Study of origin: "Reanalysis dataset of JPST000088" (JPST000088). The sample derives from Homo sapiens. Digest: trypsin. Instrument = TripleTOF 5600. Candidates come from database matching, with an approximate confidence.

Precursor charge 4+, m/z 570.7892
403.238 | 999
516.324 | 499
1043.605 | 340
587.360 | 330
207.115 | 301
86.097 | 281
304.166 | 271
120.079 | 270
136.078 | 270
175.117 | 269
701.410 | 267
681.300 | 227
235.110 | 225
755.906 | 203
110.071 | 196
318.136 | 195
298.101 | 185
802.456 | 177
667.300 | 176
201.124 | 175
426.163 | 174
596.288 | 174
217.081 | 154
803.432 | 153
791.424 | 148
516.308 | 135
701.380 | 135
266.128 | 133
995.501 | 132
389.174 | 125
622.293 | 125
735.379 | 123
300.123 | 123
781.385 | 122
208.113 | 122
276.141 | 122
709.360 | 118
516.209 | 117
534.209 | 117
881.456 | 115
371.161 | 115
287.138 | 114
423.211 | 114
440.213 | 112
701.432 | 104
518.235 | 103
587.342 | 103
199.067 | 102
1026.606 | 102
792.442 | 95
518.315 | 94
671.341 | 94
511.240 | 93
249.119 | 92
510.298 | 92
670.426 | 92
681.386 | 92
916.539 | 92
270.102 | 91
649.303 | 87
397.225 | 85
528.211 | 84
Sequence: YATDTFAGLC[Carbamidomethyl]HQLTNALVER (0.90)
Elemental formula: C99H154N28O32S; Intensity explained: 57%; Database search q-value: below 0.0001; Source protein: COP9 signalosome complex subunit 3 (COPS3, Q9UNS2); Protein positions: 95-114; Order taken from the database: Y1-A2, T3-F6, G8-H11, Q12-L13
Fragment annotation: {"y1+": 175.117, "y2+": 304.166, "y3+": 403.238, "y4+": 516.324, "y5+": 587.360, "y6+": 701.410, "y7+": 802.456, "y9+": 1043.605, "y13++": 755.906, "y14++": 791.424, "b2+": 235.110, "y2-NH3+": 287.138, "b6-H2O+": 681.300, "a2+": 207.115, "int FAG": 276.141, "int TDT-H2O": 300.123, "int TDT": 318.136, "int ATDT": 389.174, "int C[Carbamidomethyl]HQ": 426.163, "L/I immonium": 86.097, "H immonium": 110.071, "F immonium": 120.079, "Y immonium": 136.078}